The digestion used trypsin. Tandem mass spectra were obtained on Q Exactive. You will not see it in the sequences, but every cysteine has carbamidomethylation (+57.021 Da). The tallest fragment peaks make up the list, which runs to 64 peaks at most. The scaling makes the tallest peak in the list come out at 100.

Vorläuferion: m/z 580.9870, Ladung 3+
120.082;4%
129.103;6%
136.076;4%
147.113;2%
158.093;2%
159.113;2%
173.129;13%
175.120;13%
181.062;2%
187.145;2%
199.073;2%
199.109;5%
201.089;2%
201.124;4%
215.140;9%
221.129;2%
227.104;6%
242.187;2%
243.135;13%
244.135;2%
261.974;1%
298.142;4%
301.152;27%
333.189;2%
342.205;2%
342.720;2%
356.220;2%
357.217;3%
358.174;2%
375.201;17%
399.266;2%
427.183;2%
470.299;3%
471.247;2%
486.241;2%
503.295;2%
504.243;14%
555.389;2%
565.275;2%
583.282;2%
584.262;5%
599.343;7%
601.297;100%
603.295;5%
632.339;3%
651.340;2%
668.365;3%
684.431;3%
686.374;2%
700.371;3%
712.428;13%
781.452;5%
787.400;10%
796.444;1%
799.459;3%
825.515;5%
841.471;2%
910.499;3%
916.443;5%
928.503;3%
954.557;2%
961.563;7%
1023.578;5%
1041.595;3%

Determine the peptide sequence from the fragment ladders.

From precursor m/z 580.9870 and charge 3+, the neutral mass comes to 1739.939 Da.

Stepping through the y ions from the C-terminus, beginning from water plus a proton (19.018):
y1 175.120: +156.102 = R
y3 375.201: +200.081 = a mass that would fit A + E
y4 504.243: +129.042 = E
y5 601.297: +97.054 = P
y6 700.371: +99.074 = V
y7 787.400: +87.029 = S
y8 916.443: +129.043 = E
MH+ minus the last y ion: 824.50 = an unresolved gap

We read the b series from the N-terminus, starting from a proton (1.007):
b2 243.135: +242.128 = a mass that would fit E + L/I, or K + N
b3 356.220: +113.085 = L/I
b5 599.343: +243.123 = a mass that would fit D + K, or R + S
b6 712.428: +113.085 = L/I
b7 825.515: +113.087 = L/I
b8 954.557: +129.042 = E
b9 1041.595: +87.038 = S

Result: [242.128 Da]L[243.123 Da]LLESVPE[200.081 Da]R, incomplete where a mass is shown. Read L as L or I.

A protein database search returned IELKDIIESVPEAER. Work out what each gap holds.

- IE: calculated 242.127, observed 242.128
- KD: calculated 243.122, observed 243.123
- AE: calculated 200.080, observed 200.081
The peptide's calculated mass is 1739.931 Da.

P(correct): 99%
Peak identities: 158.093: y1-17, 175.120: y1, 199.109: int PE-28, 201.089: int EA, 215.140: a2, 227.104: int PE, 242.187: int LK, 243.135: b2, 298.142: int PEA, 301.152: y5^2+, 342.205: int DII, 356.220: b3, 357.217: int LKD, 358.174: y3-17, 375.201: y3, 427.183: int PEAE, 470.299: int LKDI, 471.247: int DIIE, 504.243: y4, 583.282: y5-18, 599.343: b5, 601.297: y5, 684.431: a6, 700.371: y6, 712.428: b6, 787.400: y7, 825.515: b7, 916.443: y8, 954.557: b8, 1023.578: b9-18, 1041.595: b9